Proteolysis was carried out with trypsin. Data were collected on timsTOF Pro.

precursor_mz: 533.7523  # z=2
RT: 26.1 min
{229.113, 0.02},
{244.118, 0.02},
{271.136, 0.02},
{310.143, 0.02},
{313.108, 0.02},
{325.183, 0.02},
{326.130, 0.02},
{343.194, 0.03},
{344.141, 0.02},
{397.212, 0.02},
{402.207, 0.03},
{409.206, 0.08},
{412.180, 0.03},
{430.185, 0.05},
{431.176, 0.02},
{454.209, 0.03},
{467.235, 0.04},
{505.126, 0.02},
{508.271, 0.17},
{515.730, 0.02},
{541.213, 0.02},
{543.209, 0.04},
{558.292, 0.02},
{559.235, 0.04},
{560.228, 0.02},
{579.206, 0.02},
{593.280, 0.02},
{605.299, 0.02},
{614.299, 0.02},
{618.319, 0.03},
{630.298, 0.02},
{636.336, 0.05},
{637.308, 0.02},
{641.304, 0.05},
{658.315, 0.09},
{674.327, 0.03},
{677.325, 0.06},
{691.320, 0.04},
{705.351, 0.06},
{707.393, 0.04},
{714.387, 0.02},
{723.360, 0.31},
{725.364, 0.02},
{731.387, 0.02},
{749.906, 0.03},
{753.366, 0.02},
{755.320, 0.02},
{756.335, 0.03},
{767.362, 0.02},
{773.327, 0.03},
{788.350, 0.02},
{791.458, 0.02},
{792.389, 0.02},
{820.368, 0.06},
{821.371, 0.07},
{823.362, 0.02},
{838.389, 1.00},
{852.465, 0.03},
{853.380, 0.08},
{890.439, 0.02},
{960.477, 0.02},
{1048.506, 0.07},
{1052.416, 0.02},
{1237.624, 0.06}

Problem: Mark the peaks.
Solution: y(3) +DKF = 409.206, y(4) +V = 508.271, y(5) +Q = 636.336, y(6) +S = 723.360, y(7) +D = 838.389, b(2) +DL = 229.113, b(3) +D = 344.141, b(4) +S = 431.176, b(5) +Q = 559.235, b(6) +V = 658.315, b(7) +D = 773.327, y(5)-H2O = 618.319, y(6)-H2O = 705.351, y(7)-H2O = 820.368, y(7)-NH3 = 821.371, y(8)-H2O²⁺ = 467.235, b(3)-H2O = 326.130, b(5)-H2O = 541.213, b(7)-H2O = 755.320, int. VDK = 343.194

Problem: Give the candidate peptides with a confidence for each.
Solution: DLDSQVDKF - 99%

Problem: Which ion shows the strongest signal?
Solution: m/z 838.389 is y(7): the last 7 residues (DSQVDKF), charge 1+.